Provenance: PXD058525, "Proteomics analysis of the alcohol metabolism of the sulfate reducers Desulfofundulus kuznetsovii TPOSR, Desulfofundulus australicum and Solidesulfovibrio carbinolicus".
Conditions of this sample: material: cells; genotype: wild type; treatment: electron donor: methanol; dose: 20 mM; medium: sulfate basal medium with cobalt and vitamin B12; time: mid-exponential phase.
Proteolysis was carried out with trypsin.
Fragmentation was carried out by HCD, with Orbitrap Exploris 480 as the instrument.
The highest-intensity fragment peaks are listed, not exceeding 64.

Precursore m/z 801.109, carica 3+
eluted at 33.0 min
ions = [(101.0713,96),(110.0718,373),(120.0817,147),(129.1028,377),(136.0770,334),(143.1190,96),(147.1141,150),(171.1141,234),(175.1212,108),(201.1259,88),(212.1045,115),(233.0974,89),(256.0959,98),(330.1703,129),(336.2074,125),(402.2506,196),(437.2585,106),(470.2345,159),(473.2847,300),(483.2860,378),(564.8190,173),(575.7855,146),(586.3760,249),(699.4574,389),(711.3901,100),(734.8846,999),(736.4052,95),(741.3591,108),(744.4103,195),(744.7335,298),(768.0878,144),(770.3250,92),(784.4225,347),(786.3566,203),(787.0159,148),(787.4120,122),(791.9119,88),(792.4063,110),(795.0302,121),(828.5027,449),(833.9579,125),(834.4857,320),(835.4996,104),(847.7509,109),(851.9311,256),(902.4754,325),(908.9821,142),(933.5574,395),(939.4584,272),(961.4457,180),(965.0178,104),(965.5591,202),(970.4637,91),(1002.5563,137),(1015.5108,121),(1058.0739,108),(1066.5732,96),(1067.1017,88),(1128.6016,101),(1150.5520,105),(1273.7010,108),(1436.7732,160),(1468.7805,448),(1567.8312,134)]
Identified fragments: 101.0713 = Q immonium, 110.0718 = H immonium, 136.0770 = Y immonium, 143.1190 = a(2), 171.1141 = b(2), 175.1212 = y(1), 201.1259 = internal SL, 212.1045 = internal PGG, 336.2074 = internal HVV, 402.2506 = y(4), 473.2847 = y(5), 483.2860 = y(9)++, 564.8190 = y(10)++, 586.3760 = y(6), 699.4574 = y(7), 711.3901 = y(20)+++, 734.8846 = y(14)++, 744.4103 = y(21)+++, 768.0878 = y(22)+++, 784.4225 = y(15)++, 787.4120 = b(15)++, 828.5027 = y(8), 833.9579 = y(16)++, 834.4857 = b(8), 851.9311 = b(16)++, 902.4754 = y(17)++, 933.5574 = b(9), 965.0178 = b(18)++, 965.5591 = y(9), 1002.5563 = y(19)++, 1058.0739 = y(20)-NH3++, 1066.5732 = y(20)++, 1128.6016 = y(10), 1273.7010 = b(13), 1436.7732 = b(14), 1468.7805 = y(14), 1567.8312 = y(15)
Top candidate: VAVQSLHVVPGGEYHELLAGLGR
Est. probability: 99%
Modified residues: none
Formula: C108H173N31O31
Cleavages seen: 16 of 22
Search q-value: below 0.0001
Observed mass: 2400.305 Da
Order not fixed by the main ion series: S5-L6, P10-E13, G20-G22